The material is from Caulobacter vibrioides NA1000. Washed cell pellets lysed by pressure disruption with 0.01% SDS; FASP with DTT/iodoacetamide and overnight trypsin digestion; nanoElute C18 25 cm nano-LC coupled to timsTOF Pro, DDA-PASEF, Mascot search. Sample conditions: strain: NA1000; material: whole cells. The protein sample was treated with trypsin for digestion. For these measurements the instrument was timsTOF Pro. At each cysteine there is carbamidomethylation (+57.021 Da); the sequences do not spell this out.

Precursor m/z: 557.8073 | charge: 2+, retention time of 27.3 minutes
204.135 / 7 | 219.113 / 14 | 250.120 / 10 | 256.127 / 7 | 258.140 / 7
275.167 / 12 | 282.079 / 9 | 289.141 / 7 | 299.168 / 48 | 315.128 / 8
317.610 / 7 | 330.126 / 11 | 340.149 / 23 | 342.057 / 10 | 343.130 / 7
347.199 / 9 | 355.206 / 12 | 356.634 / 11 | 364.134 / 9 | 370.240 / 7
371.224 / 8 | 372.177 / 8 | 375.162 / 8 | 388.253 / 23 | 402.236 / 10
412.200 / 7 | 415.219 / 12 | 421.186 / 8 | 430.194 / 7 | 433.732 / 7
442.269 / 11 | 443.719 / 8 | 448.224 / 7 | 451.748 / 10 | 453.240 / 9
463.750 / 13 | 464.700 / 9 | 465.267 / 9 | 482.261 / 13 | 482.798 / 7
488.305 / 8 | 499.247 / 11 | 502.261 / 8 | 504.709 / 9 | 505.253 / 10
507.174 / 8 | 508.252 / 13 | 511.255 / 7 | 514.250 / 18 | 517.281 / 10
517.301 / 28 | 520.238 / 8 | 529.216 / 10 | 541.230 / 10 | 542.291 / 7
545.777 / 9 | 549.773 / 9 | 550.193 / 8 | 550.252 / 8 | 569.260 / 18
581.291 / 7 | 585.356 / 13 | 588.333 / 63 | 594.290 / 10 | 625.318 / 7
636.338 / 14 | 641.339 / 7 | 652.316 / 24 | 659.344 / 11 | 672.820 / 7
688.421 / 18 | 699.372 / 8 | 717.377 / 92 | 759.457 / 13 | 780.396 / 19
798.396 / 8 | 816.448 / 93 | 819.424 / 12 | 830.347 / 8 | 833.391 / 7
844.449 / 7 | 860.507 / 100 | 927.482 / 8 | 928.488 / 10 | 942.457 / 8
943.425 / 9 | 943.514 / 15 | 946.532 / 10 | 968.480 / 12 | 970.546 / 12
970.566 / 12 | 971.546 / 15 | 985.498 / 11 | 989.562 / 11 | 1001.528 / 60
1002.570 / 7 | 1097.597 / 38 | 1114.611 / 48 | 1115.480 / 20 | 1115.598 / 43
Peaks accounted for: {"y8": 816.45, "y7": 717.38, "y6": 588.33, "y10": 1001.53, "b3": 299.17, "precursor": 1114.61, "y5": 517.30, "y4": 388.25, "y9-H2O++": 463.75, "y3": 275.17, "internal ELAK": 442.27, "y7-H2O": 699.37, "y4-NH3": 371.22, "y9-NH3": 927.48, "y2": 204.14, "y3-NH3": 258.14, "b6-NH3": 581.29}
Candidate peptides:
1) LGQVEAELAKG (99%)
PTMs: none
Calculated mass: 1113.6030 Da
Share of listed intensity explained: 35%
Backbone bonds with an ion: 8 of 10
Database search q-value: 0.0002
Source protein: 2-hydroxychromene-2-carboxylate isomerase (CCNA_00680, A0A0H3C7J7)
Organism: Caulobacter vibrioides
Residues whose order the peaks leave open: G2-Q3, K10-G11